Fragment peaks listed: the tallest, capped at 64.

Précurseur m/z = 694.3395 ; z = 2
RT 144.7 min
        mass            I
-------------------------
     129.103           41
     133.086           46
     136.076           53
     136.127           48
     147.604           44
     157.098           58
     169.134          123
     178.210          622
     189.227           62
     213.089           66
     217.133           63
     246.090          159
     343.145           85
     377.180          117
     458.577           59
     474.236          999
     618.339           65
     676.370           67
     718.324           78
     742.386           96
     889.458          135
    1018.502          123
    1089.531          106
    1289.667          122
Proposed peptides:
1) MNPVPDLFPPNF: medium
Precursor neutral mass: 1386.664 Da
Matched peaks: 377.180 (y3); 474.236 (y4); 246.090 (b2); 343.145 (b3)

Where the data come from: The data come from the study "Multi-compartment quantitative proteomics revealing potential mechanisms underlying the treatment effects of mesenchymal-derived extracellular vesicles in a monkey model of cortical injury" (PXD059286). organism=Macaca mulatta. The sample: material: depleted plasma; health: cortical injury of primary motor cortex; time: 14 days after injury (before second infusion). Protein cleavage by trypsin. MS/MS on Orbitrap Fusion Lumos, fragmentation by HCD.